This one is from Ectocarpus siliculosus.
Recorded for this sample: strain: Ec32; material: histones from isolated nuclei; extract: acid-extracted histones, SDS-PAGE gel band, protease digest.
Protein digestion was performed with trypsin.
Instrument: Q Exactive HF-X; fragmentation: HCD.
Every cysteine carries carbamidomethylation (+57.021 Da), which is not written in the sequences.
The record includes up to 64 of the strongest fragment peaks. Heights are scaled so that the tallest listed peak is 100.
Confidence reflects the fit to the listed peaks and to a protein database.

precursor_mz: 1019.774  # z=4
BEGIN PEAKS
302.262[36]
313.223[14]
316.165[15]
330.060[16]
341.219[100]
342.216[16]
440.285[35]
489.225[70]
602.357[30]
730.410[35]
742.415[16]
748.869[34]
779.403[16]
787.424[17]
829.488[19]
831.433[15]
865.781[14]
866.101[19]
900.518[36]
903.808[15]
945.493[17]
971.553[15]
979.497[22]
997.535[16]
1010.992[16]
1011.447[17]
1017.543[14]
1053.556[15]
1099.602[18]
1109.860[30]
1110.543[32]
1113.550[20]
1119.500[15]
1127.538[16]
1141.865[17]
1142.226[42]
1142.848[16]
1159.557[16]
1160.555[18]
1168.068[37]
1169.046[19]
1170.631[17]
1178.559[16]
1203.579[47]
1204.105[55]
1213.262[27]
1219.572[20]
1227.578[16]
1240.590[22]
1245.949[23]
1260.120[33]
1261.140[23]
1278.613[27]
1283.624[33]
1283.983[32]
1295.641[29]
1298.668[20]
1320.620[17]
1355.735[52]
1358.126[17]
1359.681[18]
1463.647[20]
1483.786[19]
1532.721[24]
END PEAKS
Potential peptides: {"NLLVVNPHQVDEQALADDSEEYLKGQAQAAVQSLINR": "90%"}
Calculated mass: 4075.0611 Da | Matched intensity: 44% | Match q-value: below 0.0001 | Protein: Ribosome biogenesis regulatory protein (Esi_0017_0148, D7FMN3) | Protein positions: 36-72 | Observed mass: 4075.067 Da | Residues the ladder does not order: N1-L2, V5-E12, D18-Y22, G25-Q26, S33-R37
Fragment assignments: 341.219 (b3), 1355.735 (y13), 1203.579 (y22(2+)), 1168.068 (y21(2+)), 900.518 (y8), 730.410 (y6), 440.285 (b4), 1283.624 (y35(3+)), 1260.120 (y23(2+)), 1110.543 (y20(2+)), 602.357 (y5), 1295.641 (y24(2+)), 1245.949 (y34(3+)), 1240.590 (b22(2+)), 829.488 (y7), 1099.602 (y10), 1359.681 (y25(2+)), 1170.631 (y11), 997.535 (b9-H2O), 742.415 (y14(2+)), 779.403 (b14(2+)), 1159.557 (y21-NH3(2+)), 971.553 (y9), 313.223 (a3)